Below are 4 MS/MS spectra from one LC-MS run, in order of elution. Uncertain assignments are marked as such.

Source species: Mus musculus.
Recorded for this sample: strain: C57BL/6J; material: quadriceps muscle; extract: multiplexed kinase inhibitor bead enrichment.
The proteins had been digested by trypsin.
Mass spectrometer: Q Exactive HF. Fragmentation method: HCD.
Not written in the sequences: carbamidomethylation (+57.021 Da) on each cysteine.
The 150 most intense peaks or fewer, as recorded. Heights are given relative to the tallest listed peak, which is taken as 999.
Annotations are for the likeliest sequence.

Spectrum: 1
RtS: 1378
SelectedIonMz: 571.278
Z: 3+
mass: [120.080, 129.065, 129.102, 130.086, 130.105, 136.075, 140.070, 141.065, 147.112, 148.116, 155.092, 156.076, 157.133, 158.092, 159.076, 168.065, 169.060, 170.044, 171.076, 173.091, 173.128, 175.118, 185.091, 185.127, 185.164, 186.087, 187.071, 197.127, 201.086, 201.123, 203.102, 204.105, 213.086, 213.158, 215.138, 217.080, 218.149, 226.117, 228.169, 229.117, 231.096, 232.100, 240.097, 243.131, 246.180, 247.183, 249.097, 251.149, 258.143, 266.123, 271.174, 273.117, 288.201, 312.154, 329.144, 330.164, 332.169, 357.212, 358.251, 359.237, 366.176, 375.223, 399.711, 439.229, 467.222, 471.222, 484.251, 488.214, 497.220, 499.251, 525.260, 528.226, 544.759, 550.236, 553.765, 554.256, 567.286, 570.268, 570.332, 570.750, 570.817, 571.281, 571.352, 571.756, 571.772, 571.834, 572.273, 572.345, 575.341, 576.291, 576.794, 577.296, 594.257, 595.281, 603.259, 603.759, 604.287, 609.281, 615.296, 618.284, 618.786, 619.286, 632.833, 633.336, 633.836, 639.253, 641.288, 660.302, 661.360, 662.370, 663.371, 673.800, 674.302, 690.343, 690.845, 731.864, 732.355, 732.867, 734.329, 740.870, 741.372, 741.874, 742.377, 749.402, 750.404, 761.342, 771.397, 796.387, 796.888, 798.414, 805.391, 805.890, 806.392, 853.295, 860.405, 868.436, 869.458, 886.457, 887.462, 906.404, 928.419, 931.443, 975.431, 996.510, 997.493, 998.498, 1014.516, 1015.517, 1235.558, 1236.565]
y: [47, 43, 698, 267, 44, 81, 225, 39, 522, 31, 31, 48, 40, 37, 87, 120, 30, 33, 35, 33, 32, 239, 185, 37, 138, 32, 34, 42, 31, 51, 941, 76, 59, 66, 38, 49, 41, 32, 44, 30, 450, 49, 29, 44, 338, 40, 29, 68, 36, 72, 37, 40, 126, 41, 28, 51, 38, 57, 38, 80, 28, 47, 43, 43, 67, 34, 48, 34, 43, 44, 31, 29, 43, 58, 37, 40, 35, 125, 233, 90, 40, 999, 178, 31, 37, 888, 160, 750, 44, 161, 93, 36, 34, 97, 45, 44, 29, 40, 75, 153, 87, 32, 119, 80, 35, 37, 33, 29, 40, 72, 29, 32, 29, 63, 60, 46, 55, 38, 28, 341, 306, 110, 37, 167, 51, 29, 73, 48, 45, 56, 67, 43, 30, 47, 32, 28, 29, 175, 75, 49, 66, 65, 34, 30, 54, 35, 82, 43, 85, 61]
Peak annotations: 147.112 [y1] | 246.180 [y2] | 375.223 [y3] | 575.341 [y5] | 662.370 [y6] | 749.402 [y7] | 886.457 [y8] | 1014.516 [y9] | 576.291 [y10++] | 632.833 [y11++] | 690.343 [y12++] | 740.870 [y13++] | 805.391 [y14++] | 231.096 [b2] | 129.102 [y1-H2O] | 130.086 [y1-NH3] | 228.169 [y2-H2O] | 357.212 [y3-H2O] | 996.510 [y9-H2O] | 997.493 [y9-NH3] | 499.251 [y9-NH3++] | 567.286 [y10-H2O++] | 731.864 [y13-H2O++] | 732.355 [y13-NH3++] | 796.387 [y14-H2O++] | 213.086 [b2-H2O] | 603.259 [b11-H2O++] | 203.102 [a2] | 173.128 [int(SL-CO)] | 201.123 [int(SL)] | 215.138 [int(LE-CO)] | 217.080 [int(TD)] | 229.117 [int(DL)] | 243.131 [int(LE)] | 251.149 [int(LH)] | 266.123 [int(HQ)] | 312.154 [int(TDL-H2O)] | 330.164 [int(TDL)] | 366.176 [int(DLH)] | 467.222 [int(TDLH)] | 130.105 [y1-H2O iso1] | 148.116 [y1 iso1] | 204.105 [a2 iso1] | 232.100 [b2 iso1] | 247.183 [y2 iso1] | 576.794 [y10++ iso1] | 577.296 [y10++ iso2] | 603.759 [b11-H2O++ iso1] | 633.336 [y11++ iso1] | 633.836 [y11++ iso2] | 663.371 [y6 iso1] | 690.845 [y12++ iso1] | 741.372 [y13++ iso1] | 741.874 [y13++ iso2] | 742.377 [y13++ iso3] | 750.404 [y7 iso1] | 796.888 [y14-H2O++ iso1] | 805.890 [y14++ iso1] | 806.392 [y14++ iso2] | 887.462 [y8 iso1] | 998.498 [y9-NH3 iso1] | 1015.517 [y9 iso1]
Candidates:
* TETDLHQHSSSLEVK picked at isotope +1 (confidence 0.99)
Calculated mass: 1709.8220 Da | From protein: Isoform 3 of Titin (Ttn, A2ASS6-3)

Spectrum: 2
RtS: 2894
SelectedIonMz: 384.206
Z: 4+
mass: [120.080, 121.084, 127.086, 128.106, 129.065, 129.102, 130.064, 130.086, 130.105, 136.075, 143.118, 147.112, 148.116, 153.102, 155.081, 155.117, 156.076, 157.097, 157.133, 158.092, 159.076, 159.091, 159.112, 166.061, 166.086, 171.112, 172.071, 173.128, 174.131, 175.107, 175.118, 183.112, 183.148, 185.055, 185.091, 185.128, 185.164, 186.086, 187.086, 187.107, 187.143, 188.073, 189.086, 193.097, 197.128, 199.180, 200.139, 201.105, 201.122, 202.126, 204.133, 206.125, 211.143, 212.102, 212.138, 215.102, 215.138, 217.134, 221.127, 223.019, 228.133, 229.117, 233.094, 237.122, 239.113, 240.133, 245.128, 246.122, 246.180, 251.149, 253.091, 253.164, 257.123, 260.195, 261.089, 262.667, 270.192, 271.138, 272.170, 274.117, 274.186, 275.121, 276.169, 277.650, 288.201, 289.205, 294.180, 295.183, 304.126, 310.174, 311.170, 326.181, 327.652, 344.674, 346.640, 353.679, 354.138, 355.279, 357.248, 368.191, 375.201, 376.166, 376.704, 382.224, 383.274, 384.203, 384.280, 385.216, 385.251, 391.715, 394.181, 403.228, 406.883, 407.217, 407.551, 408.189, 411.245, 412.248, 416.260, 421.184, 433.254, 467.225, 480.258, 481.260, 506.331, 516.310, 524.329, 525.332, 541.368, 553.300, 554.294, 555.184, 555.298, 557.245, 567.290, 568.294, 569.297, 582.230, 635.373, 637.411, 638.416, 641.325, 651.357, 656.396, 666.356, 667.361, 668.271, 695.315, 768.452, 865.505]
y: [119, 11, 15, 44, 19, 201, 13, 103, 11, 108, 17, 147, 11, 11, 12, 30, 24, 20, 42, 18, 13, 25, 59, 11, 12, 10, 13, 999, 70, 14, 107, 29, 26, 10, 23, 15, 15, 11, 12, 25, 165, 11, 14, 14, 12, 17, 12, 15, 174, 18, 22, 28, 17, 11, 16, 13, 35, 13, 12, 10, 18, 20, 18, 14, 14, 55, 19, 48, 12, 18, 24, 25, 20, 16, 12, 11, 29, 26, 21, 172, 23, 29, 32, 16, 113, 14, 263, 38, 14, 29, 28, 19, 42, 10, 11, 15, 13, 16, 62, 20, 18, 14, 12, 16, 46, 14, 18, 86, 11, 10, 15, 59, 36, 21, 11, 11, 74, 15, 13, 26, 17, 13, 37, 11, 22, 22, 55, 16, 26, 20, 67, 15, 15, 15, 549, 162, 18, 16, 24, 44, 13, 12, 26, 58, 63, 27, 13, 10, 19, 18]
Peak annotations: 175.118 [y1] | 274.186 [y2] | 411.245 [y3] | 206.125 [y3++] | 524.329 [y4] | 262.667 [y4++] | 637.411 [y5] | 768.452 [y6] | 865.505 [y7] | 433.254 [y7++] | 406.883 [y10+++] | 666.356 [y11++] | 158.092 [y1-NH3] | 185.091 [b2-H2O] | 175.107 [a2] | 407.217 [y10+++ iso1] | 407.551 [y10+++ iso2] | 412.248 [y3 iso1] | 525.332 [y4 iso1] | 638.416 [y5 iso1]
Candidates:
* TTIHDTPMLLHVR (confidence 0.90)
Calculated mass: 1532.8133 Da | From protein: Nebulin (Neb, A0A571BF58)

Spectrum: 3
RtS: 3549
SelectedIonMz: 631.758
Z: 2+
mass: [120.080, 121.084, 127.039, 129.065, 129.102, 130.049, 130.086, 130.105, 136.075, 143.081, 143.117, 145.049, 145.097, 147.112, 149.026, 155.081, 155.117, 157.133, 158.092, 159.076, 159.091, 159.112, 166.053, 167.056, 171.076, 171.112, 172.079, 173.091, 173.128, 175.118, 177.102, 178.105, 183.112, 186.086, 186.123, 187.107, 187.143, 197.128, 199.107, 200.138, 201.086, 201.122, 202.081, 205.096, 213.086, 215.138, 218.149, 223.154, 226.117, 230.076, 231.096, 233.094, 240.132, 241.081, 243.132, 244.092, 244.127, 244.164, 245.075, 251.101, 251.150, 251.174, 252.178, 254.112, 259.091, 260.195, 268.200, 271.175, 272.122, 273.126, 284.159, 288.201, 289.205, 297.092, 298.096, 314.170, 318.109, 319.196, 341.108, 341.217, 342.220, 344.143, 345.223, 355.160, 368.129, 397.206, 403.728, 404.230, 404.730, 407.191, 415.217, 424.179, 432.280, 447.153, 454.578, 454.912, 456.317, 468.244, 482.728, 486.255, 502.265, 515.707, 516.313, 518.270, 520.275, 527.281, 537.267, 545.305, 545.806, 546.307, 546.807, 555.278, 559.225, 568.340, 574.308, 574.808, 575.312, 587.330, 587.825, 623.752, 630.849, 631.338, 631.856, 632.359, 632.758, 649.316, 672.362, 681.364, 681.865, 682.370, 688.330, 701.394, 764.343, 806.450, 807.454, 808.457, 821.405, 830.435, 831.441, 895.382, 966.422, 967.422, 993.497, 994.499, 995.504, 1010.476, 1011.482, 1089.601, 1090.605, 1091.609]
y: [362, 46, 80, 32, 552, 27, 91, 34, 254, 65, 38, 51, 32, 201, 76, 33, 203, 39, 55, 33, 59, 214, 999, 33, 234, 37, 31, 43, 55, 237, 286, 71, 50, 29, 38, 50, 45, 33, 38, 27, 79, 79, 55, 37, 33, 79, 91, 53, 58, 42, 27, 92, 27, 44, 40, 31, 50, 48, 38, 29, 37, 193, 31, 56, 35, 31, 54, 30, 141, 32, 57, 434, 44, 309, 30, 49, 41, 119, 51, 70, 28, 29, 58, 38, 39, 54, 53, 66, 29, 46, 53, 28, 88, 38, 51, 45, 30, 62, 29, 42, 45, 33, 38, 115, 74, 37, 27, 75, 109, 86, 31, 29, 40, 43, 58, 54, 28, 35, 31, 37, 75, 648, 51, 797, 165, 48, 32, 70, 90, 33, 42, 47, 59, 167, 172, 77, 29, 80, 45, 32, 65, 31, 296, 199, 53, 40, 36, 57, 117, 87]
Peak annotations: 166.053 [y1] | 297.092 [y2] | 368.129 [y3] | 407.191 [b3] | 520.275 [b4] | 649.316 [b5] | 764.343 [b6] | 895.382 [b7] | 966.422 [b8] | 233.094 [y2-CH4SO] | 502.265 [b4-H2O] | 251.101 [a2] | 136.075 [imm Y] | 167.056 [y1 iso1] | 298.096 [y2 iso1] | 967.422 [b8 iso1]
Candidates:
* YDKIEDMAMM[Oxidation] (confidence 0.98)
Calculated mass: 1261.5029 Da

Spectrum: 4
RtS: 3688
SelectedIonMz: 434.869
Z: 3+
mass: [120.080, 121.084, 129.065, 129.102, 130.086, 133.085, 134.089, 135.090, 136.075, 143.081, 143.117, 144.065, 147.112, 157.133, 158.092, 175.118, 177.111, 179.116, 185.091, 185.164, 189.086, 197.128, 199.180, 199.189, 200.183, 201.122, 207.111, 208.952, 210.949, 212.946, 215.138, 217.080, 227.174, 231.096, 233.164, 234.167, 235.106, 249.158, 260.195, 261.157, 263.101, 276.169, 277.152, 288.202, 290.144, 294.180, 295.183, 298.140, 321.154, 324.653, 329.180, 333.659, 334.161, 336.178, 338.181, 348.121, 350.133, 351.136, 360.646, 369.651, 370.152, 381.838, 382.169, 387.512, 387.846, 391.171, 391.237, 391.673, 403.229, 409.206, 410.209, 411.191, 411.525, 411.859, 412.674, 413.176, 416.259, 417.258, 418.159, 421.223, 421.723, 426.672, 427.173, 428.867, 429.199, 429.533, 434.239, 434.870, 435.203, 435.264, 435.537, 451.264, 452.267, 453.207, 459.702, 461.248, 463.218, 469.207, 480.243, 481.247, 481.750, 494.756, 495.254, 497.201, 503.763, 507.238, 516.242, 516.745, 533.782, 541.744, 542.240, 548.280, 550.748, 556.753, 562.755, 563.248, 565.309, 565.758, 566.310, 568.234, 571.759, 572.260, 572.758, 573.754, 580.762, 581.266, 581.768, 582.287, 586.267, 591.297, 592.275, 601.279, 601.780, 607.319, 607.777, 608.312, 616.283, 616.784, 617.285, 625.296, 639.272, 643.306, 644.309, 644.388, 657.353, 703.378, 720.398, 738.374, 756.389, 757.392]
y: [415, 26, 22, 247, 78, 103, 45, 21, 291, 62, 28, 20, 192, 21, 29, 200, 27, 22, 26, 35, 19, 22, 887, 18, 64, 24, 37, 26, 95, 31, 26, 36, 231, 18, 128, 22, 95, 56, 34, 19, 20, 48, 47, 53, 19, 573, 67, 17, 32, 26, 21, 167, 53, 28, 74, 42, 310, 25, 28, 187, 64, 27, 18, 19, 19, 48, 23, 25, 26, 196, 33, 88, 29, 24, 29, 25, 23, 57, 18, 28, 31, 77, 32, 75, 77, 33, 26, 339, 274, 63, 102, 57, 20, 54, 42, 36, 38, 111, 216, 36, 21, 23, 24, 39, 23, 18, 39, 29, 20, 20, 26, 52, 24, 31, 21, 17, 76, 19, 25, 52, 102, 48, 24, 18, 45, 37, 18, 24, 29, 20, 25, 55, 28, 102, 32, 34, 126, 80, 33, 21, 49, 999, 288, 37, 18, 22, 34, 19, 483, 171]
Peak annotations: 175.118 [y1] | 338.181 [y2] | 451.264 [y3] | 565.309 [y4] | 459.702 [y7++] | 516.242 [y8++] | 580.762 [y9++] | 387.512 [y9+++] | 616.283 [y10++] | 411.191 [y10+++] | 143.081 [b2] | 158.092 [y1-NH3] | 321.154 [y2-NH3] | 548.280 [y4-NH3] | 507.238 [y8-H2O++] | 571.759 [y9-H2O++] | 428.867 [precursor-H2O+++] | 434.870 [precursor+++] | 136.075 [imm Y] | 387.846 [y9+++ iso1] | 411.525 [y10+++ iso1] | 411.859 [y10+++ iso2] | 429.199 [precursor-H2O+++ iso1] | 429.533 [precursor-H2O+++ iso2] | 435.203 [precursor+++ iso1] | 435.537 [precursor+++ iso2] | 452.267 [y3 iso1] | 516.745 [y8++ iso1] | 566.310 [y4 iso1] | 572.260 [y9-H2O++ iso1] | 572.758 [y9-H2O++ iso2] | 581.266 [y9++ iso1] | 581.768 [y9++ iso2] | 616.784 [y10++ iso1] | 617.285 [y10++ iso2]
Candidates:
* AAEILSDNIYR with a calcium ion in place of two protons (+37.947 Da); the site is not settled (confidence 0.75)